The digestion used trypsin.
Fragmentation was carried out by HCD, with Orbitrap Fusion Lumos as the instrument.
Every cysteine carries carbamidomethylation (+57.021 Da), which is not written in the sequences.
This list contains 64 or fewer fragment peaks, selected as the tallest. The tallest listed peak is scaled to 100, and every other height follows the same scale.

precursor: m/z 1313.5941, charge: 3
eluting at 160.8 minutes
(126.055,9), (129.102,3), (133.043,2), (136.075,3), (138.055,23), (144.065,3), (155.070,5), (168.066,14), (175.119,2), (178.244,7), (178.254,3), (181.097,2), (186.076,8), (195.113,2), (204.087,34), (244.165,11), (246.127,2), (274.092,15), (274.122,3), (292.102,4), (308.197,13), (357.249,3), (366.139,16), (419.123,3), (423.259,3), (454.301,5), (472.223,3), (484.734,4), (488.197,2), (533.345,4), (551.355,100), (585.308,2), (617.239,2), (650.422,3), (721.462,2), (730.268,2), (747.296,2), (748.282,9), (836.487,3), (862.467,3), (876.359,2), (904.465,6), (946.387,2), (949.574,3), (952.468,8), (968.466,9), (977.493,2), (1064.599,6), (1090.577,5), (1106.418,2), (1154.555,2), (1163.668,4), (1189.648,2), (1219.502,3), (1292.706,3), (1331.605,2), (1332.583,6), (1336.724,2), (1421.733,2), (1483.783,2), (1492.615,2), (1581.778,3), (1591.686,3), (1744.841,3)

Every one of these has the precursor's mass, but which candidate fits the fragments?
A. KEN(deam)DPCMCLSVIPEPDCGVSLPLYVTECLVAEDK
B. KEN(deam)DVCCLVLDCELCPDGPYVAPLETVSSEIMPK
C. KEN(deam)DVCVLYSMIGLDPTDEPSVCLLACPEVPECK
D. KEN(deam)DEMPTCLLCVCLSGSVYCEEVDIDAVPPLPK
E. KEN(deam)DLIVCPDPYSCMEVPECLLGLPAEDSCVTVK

Choice D (KEN(deam)DEMPTCLLCVCLSGSVYCEEVDIDAVPPLPK). Counting the matched b and y ions gives 1 for A, 3 for B, 2 for C, 24 for D and 3 for E.

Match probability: 95%
Peak assignments:
244.165,y2
357.249,y3
454.301,y4
551.355,y5
650.422,y6
721.462,y7
836.487,y8
949.574,y9
1064.599,y10
1163.668,y11
1292.706,y12
1421.733,y13
1581.778,y14
1744.841,y15
488.197,b4
617.239,b5
748.282,b6
946.387,b8
1106.418,b9
1219.502,b10
1332.583,b11
1492.615,b12
1591.686,b13
876.359,b14++
129.102,y1-H2O
730.268,b6-H2O
195.113,PP internal
246.127,CL-CO internal
274.122,CL internal
308.197,PPL internal
419.123,CEE internal
472.223,PTCL internal
585.308,PTCLL internal
133.043,immonium C(cam)
136.075,immonium Y